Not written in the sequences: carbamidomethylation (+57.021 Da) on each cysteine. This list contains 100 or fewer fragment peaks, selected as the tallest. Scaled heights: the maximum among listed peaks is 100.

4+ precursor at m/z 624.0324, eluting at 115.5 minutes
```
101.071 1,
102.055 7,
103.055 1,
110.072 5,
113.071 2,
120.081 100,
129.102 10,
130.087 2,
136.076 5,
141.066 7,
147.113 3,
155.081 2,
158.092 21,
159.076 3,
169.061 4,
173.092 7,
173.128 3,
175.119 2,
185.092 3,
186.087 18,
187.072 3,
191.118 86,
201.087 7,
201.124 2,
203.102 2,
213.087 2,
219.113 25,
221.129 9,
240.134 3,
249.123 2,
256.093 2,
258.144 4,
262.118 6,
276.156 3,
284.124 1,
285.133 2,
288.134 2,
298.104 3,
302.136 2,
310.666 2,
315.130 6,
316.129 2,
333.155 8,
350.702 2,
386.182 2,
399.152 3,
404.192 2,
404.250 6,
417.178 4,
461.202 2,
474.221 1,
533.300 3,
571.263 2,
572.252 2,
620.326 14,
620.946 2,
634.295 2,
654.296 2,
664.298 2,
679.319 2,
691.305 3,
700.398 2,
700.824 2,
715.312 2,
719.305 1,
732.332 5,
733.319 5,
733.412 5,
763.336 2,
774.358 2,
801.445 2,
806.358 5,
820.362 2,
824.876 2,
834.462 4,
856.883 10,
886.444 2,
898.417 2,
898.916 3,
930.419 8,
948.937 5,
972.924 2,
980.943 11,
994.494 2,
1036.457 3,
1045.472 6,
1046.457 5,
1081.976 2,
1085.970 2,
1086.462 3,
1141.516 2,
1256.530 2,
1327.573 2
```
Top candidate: AFNAETFTFHADM[Oxidation]CTLSEKEK
Confidence in the match: 99%
Not ruled out: none in contention
PTMs: oxidation on M13 | Chemical formula: C108H161N27O37S2 | Mass error: +0.7 ppm | Bond coverage: 18 of 20 | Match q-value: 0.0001 | Order taken from the database: A1-F2, F9-H10
What each peak is: 147.113 is y1, 276.156 is y2, 404.250 is y3, 533.300 is y4, 620.326 is y5, 310.666 is y5^2, 733.412 is y6, 834.462 is y7, 994.494 is y8, 1141.516 is y9, 571.263 is y9^2, 1256.530 is y10, 1327.573 is y11, 664.298 is y11^2, 806.358 is y13^2, 856.883 is y14^2, 930.419 is y15^2, 980.943 is y16^2, 654.296 is y16^3, 1045.472 is y17^2, 219.113 is b2, 333.155 is b3, 404.192 is b4, 129.102 is y1-H2O, 130.087 is y1-NH3, 258.144 is y2-H2O, 774.358 is y13-CH4SO^2, 898.417 is y15-CH4SO^2, 948.937 is y16-CH4SO^2, 1036.457 is y17-H2O^2, 316.129 is b3-NH3, 386.182 is b4-H2O, 763.336 is b7-H2O, 191.118 is a2, 158.092 is internal NA-CO, 159.076 is internal AD-CO, 173.092 is internal AE-CO, 173.128 is internal LS-CO, 186.087 is internal NA, 187.072 is internal AD, 201.087 is internal AE, 201.124 is internal LS, 221.129 is internal TF-CO, 249.123 is internal TF, 262.118 is internal FN, 284.124 is internal AET-H2O, 285.133 is internal FH, 302.136 is internal AET, 315.130 is internal NAE, 474.221 is internal SEKE, 102.055 is imm E, 110.072 is imm H, 120.081 is imm F, 898.916 is y15-CH4SO^2 13C

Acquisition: Origin (species): Macaca mulatta. Conditions of this sample: material: cerebrospinal fluid. The peptides come from proteins digested with trypsin. The spectra come from Q Exactive, and fragmentation was by HCD.